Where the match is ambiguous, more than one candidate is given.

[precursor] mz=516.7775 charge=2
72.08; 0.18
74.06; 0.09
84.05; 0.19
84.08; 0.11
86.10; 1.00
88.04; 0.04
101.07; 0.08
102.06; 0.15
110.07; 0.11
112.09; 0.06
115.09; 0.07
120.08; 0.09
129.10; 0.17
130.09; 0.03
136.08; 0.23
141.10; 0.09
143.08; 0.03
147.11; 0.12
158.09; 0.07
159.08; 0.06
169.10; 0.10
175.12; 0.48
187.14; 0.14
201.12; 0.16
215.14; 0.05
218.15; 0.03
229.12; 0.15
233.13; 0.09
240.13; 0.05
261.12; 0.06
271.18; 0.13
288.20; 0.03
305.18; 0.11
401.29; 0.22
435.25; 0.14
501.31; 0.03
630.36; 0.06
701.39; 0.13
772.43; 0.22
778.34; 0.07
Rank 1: YPAAEAALAR
Confidence in the match: high
Cleavages seen: 6 of 9
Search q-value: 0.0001
Taxon: Paracoccus denitrificans
Measured neutral mass: 1031.540 Da
Residues the ladder does not order: A6-A9
What each peak is: E-H2O immonium = 84.05; L/I immonium = 86.10; E immonium = 102.06; R-NH3 immonium = 112.09; internal-AA-CO = 115.09; Y immonium = 136.08; internal-PA-CO = 141.10; internal-AA = 143.08; y1-NH3 = 158.09; internal-PA = 169.10; y1 = 175.12; a2 = 233.13; internal-PAA = 240.13; b2 = 261.12; y9++ = 435.25; y5 = 501.31; y6 = 630.36; y7 = 701.39; y8 = 772.43

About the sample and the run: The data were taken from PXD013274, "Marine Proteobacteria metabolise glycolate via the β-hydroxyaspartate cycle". The origin of the sample is Paracoccus denitrificans PD1222. Sample details: strain: PD1222; material: cells; time: mid-exponential phase; extract: SDS lysate, tryptic peptides (SP3). Proteolysis was carried out with trypsin. The spectra were recorded on Q Exactive.